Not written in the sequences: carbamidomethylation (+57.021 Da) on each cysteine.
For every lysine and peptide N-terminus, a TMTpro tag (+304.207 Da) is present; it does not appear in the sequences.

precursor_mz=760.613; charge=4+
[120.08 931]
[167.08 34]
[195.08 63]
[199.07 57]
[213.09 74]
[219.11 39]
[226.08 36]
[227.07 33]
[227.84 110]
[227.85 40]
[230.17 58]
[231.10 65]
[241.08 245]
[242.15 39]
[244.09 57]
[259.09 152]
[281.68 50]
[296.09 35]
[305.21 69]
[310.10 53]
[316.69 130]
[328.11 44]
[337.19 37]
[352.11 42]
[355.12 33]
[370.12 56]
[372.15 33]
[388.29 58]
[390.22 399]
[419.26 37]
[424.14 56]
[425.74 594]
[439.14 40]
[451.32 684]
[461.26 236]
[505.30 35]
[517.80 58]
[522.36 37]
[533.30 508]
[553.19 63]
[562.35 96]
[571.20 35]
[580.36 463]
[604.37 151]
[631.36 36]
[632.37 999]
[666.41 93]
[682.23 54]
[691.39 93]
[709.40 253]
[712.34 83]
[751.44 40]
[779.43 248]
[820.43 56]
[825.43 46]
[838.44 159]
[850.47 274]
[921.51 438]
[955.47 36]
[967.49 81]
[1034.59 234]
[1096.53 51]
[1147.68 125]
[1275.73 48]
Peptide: GGNVFAALIQDQS[Phospho]EEEEEEEK [firm]
PTMs: phosphorylation on S13; Calculated monoisotopic mass: 3038.4255 Da; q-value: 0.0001; From protein: ATP-binding cassette sub-family F member 1 (ABCF1, Q8NE71); Protein positions: 128-148; Order not fixed by the main ion series: G1-G2, D11-E15
Assigned peaks:
[120.08 931] (Imm-F)
[167.08 34] (?)
[195.08 63] (?)
[199.07 57] (?)
[213.09 74] (?)
[219.11 39] (internal FA)
[226.08 36] (?)
[227.07 33] (?)
[227.84 110] (?)
[227.85 40] (?)
[230.17 58] (?)
[231.10 65] (internal EE-CO)
[241.08 245] (internal EE-H2O)
[242.15 39] (internal IQ)
[244.09 57] (internal QD)
[259.09 152] (internal EE)
[281.68 50] (y2-H2O++)
[296.09 35] (?)
[305.21 69] (cleaved tag)
[310.10 53] (?)
[316.69 130] (?)
[328.11 44] (?)
[337.19 37] (?)
[352.11 42] (?)
[355.12 33] (?)
[370.12 56] (?)
[372.15 33] (internal QDQ)
[388.29 58] (?)
[390.22 399] (?)
[419.26 37] (b2)
[424.14 56] (?)
[425.74 594] (?)
[439.14 40] (?)
[451.32 684] (y1)
[461.26 236] (?)
[505.30 35] (a3)
[517.80 58] (?)
[522.36 37] (?)
[533.30 508] (b3)
[553.19 63] (?)
[562.35 96] (y2-H2O)
[571.20 35] (?)
[580.36 463] (y2)
[604.37 151] (a4)
[631.36 36] (?)
[632.37 999] (b4)
[666.41 93] (?)
[682.23 54] (?)
[691.39 93] (y3-H2O)
[709.40 253] (y3)
[712.34 83] (?)
[751.44 40] (a5)
[779.43 248] (b5)
[820.43 56] (y4-H2O)
[825.43 46] (?)
[838.44 159] (y4)
[850.47 274] (b6)
[921.51 438] (b7)
[955.47 36] (?)
[967.49 81] (y5)
[1034.59 234] (b8)
[1096.53 51] (y6)
[1147.68 125] (b9)
[1275.73 48] (b10)

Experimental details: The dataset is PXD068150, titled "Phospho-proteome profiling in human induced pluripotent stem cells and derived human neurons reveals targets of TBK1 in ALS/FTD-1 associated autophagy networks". Derived from Homo sapiens. Protease used: trypsin. For these spectra the fragmentation method was HCD.